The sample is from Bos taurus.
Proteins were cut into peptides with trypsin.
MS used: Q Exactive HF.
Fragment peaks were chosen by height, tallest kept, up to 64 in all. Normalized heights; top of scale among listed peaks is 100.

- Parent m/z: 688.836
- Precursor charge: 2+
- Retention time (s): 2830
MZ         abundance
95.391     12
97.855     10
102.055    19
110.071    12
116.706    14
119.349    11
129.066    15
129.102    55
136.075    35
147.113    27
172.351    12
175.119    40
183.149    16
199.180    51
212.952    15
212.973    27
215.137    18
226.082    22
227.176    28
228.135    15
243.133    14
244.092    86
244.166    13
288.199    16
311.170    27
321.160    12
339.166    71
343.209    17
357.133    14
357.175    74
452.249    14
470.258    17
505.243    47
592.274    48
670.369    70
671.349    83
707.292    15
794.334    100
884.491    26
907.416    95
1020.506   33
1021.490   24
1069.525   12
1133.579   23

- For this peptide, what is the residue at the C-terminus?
  K (lysine).

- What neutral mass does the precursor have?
  1375.657 Da, where the mass equals 2 times (m/z − 1.00728).

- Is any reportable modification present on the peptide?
  Reportable modification: yes; propionamide on C11.

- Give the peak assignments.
  147.113	y1
321.160	y2
505.243	y4
592.274	y5
707.292	y6
794.334	y7
907.416	y8
1020.506	y9
1133.579	y10
244.092	b2
357.175	b3
470.258	b4
670.369	b6
129.102	y1-18
226.082	b2-18
339.166	b3-18
452.249	b4-18
102.055	a1
199.180	int. LL-28
227.176	int. LL
228.135	int. NL

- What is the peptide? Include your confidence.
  {"ENLLLSDSPSC[+71.0371]K": "99%"}

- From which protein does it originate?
  Rho-associated protein kinase 2 (ROCK2, Q28021), residues 418 to 429.

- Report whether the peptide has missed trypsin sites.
  No site was missed.

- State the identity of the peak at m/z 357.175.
  It is b3 at m/z 357.175: the first 3 residues (ENL), charge 1+.